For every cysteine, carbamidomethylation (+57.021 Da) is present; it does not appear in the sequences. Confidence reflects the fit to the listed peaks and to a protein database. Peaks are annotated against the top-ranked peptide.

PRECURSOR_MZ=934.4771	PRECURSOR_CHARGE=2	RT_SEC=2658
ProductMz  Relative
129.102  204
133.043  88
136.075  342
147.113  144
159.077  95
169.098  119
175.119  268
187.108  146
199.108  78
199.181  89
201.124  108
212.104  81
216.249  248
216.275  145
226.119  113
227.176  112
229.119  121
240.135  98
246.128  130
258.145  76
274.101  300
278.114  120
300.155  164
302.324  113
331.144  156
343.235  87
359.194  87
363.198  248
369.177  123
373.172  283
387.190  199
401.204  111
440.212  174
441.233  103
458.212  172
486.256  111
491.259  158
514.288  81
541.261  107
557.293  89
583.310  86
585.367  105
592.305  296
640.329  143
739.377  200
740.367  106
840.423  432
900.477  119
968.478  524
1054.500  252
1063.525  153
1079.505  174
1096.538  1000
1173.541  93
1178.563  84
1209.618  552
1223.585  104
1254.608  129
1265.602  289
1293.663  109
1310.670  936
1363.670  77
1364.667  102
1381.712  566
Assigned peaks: [(968.478, "b8"), (136.075, "imm(Y)"), (1265.602, "y11"), (175.119, "y1"), (1063.525, "y9"), (900.477, "y8"), (227.176, "b2"), (585.367, "y5"), (1364.667, "y12"), (199.181, "a2"), (1178.563, "y10")]
Plausible peptides:
1) LIYNVSDYGEEPLSLR, probability 95%
Mods: none | Monoisotopic mass: 1866.9363 Da | Explained intensity: 18% | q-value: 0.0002 | Protein match: Histidyl-tRNA synthetase/ SIR2 family (QR46_3587, A0A132NQZ8) | Protein positions: 501-516 | Species: Giardia duodenalis
Further peaks fit a co-eluting peptide: VSADLATLQQTFTQSTR, charge 2, m/z 933.98; its peaks: b2 187.108, b3 258.145, y3 363.198, b4 373.172, b5 486.256, y4 491.259, b6 557.293, y5 592.305, y6 739.377, y7 840.423, y9 1096.538, y10 1209.618, y11 1310.670, y12 1381.712

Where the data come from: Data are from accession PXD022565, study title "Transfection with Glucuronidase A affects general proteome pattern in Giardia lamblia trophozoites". Sample from Giardia duodenalis assemblage B. The sample: strain: WBC6; material: trophozoites; genotype: wild type (untransfected); medium: modified TYI-S-33. The protease here was trypsin. The peptide ions were fragmented by HCD; the mass spectrometer was Q Exactive HF.